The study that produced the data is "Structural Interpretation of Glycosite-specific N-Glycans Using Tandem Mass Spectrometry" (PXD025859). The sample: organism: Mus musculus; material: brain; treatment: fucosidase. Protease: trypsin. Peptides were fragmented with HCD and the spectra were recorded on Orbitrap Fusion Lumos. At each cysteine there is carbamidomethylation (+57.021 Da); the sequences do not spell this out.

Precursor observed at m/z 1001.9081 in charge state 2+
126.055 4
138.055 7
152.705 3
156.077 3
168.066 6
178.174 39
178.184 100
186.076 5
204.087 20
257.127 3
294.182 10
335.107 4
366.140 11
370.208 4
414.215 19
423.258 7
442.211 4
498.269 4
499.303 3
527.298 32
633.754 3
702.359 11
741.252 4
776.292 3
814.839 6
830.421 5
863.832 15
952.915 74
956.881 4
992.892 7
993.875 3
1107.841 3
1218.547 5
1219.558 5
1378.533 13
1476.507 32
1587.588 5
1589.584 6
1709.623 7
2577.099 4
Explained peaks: 156.08: y(1); 257.13: y(2); 370.21: y(3); 498.27: y(4); 702.36: y(6); 830.42: y(7); 1218.55: y(10); 952.92: precursor-H3PO4++; 992.89: precursor-H2O++; 1219.56: y(10) isotope
Match: KEAES(ph)CDCLQGFQLTH
ID confidence: fairly high
Next best: none
Calculated monoisotopic mass: 2001.7962 Da; Matched intensity: 24%; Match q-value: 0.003; Observed mass: 2001.802 Da; Specificity: one end was not made by the enzyme; Order not fixed by the main ion series: K1-C6, D7-L9, G11-F12
Looks chimeric with: IYHLPDAES(ph)DEDEDFK/2 at m/z 1001.90, with 294.18: y(2); 414.22: b(3); 527.30: b(4); 1476.51: y(12); 1589.58: y(13); 1709.62: b(14)